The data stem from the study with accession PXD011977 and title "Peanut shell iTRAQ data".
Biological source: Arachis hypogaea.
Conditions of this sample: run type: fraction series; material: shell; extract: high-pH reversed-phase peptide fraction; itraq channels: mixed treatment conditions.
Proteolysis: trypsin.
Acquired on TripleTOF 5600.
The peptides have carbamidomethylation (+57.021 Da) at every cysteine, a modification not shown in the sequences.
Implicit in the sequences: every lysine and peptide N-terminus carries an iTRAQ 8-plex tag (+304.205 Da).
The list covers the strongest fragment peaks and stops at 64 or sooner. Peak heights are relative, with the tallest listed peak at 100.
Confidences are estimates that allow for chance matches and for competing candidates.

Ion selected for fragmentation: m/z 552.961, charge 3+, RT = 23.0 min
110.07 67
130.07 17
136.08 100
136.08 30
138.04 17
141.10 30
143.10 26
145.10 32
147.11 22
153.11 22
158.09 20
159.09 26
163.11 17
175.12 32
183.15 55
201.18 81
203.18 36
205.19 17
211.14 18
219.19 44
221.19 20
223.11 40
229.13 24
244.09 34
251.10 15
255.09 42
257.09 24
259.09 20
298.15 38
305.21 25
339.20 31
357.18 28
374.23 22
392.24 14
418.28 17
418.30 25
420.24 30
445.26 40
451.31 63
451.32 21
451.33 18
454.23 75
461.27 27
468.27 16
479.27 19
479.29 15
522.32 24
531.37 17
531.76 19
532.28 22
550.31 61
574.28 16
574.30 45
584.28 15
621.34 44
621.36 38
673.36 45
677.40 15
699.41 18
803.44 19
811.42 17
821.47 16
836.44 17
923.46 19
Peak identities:
mz,ion
175.12,y1 +R
445.26,y4 +AQA
574.30,y5 +E
673.36,y6 +V
836.44,y7 +Y
923.46,y8 +S
392.24,b1 +S
479.27,b2 +S
550.31,b3 +A
621.34,b4 +A
821.47,b6 +LS
158.09,y1-NH3
229.13,y2-NH3
461.27,b2-H2O
803.44,b6-H2O
522.32,a3
136.08,Y immonium
Peptide: SSAALSYVEAQAR, near certain, 99%
Mods: only the fixed ones | Theoretical neutral mass: 1655.8786 Da | Intensity explained: 30% | Neutral mass: 1655.861 Da